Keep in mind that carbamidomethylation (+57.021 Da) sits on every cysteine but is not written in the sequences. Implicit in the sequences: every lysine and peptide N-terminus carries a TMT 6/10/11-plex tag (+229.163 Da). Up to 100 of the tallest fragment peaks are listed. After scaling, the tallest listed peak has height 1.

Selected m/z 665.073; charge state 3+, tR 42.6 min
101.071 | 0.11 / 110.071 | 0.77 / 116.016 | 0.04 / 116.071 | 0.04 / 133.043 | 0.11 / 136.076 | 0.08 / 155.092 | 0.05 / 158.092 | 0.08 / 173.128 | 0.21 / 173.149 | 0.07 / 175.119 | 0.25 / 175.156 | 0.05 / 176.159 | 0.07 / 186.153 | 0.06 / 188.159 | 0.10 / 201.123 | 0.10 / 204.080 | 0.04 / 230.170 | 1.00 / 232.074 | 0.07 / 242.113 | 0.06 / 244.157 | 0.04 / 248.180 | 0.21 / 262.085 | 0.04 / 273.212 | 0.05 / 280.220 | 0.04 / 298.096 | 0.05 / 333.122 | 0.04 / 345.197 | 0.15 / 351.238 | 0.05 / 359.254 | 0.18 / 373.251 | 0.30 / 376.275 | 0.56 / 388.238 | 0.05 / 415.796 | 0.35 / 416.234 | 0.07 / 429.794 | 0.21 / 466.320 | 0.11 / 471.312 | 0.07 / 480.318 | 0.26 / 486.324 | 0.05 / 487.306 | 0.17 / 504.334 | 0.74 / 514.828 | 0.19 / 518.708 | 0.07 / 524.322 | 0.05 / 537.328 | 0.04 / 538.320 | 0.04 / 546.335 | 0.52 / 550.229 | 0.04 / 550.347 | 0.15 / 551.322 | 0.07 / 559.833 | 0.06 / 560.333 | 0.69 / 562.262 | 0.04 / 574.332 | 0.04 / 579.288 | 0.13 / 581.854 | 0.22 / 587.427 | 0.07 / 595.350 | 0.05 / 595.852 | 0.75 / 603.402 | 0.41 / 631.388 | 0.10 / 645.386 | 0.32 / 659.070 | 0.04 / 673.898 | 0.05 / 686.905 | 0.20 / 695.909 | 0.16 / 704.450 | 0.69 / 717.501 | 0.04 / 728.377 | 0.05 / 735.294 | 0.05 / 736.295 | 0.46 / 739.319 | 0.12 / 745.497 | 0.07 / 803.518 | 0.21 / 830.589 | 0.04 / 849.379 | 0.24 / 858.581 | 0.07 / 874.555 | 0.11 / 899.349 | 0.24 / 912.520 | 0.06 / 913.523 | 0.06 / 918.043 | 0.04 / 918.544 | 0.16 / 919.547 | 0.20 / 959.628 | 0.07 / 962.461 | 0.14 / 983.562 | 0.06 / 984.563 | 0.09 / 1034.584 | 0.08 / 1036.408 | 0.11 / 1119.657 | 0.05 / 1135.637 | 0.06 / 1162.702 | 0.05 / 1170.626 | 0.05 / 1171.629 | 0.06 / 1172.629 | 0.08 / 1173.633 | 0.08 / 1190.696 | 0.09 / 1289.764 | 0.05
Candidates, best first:
#1 KGTITCAVTVQK (confident)
Modified residues: only the fixed ones | Elemental formula: C79[13C]12H160N19[15N]3O24S | Calculated mass: 1992.2010 Da | Matched intensity: 54% | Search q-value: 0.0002 | Measured neutral mass: 1992.197 Da
What each peak is: 101.071: imm Q, 133.043: imm C(cam), 173.128: internal-VT-28, 201.123: internal-VT, 204.080: internal-CA-28, 230.170: intact tag, 232.074: internal-CA, 244.157: y(2)-17^2, 262.085: internal-TC, 333.122: internal-TCA, 373.251: b(3)^2, 376.275: y(1), 429.794: b(4)^2, 471.312: b(5)-18^2, 480.318: b(5)^2, 486.324: y(2)-18, 487.306: y(2)-17, 504.334: y(2), 551.322: b(6)-18^2, 560.333: b(6)^2, 587.427: b(1), 595.852: b(7)^2, 603.402: y(3), 645.386: b(8)^2, 659.070: precursor-18^3, 686.905: b(9)-18^2, 695.909: b(9)^2, 704.450: y(4), 717.501: a(3), 745.497: b(3), 803.518: y(5), 830.589: a(4), 858.581: b(4), 874.555: y(6), 959.628: b(5), 1034.584: y(7), 1119.657: b(6), 1135.637: y(8), 1162.702: a(7), 1190.696: b(7), 1289.764: b(8)

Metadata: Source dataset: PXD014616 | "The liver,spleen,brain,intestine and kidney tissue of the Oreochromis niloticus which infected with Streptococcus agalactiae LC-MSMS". Source organism: Oreochromis niloticus niloticus. Conditions of this sample: fraction: 10. Enzyme: trypsin. Setup: Q Exactive, HCD.